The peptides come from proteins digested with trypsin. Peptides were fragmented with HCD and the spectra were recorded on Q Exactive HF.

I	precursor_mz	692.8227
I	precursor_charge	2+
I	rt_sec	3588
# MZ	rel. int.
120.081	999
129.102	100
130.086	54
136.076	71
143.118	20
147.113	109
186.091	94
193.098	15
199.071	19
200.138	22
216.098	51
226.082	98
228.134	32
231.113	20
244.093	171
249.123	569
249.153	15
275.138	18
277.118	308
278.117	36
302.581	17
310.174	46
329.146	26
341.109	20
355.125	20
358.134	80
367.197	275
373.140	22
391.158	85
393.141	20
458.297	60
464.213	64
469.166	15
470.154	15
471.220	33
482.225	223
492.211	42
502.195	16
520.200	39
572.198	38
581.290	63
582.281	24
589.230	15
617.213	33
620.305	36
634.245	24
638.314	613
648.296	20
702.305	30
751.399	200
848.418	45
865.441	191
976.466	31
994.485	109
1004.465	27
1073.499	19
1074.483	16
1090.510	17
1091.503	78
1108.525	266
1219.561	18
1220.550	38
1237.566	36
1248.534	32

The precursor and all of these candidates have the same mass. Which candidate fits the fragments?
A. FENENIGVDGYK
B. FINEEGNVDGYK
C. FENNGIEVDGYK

It is A, FENENIGVDGYK.

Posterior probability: 0.99
Matched peaks: 147.11 [y1+] | 310.17 [y2+] | 367.20 [y3+] | 482.23 [y4+] | 581.29 [y5+] | 638.31 [y6+] | 751.40 [y7+] | 865.44 [y8+] | 994.49 [y9+] | 1108.53 [y10+] | 1237.57 [y11+] | 277.12 [b2+] | 391.16 [b3+] | 520.20 [b4+] | 634.25 [b5+] | 129.10 [y1-H2O+] | 130.09 [y1-NH3+] | 464.21 [y4-H2O+] | 620.31 [y6-H2O+] | 848.42 [y8-NH3+] | 976.47 [y9-H2O+] | 1090.51 [y10-H2O+] | 1091.50 [y10-NH3+] | 1219.56 [y11-H2O+] | 1220.55 [y11-NH3+] | 502.20 [b4-H2O+] | 617.21 [b5-NH3+] | 249.12 [a2+] | 492.21 [a4+] | 200.14 [internal NI-CO] | 216.10 [internal EN-CO] | 226.08 [internal EN-H2O] | 228.13 [internal NI] | 244.09 [internal EN] | 329.15 [internal GVDG] | 358.13 [internal NEN] | 471.22 [internal NENI] | 120.08 [immonium F] | 136.08 [immonium Y]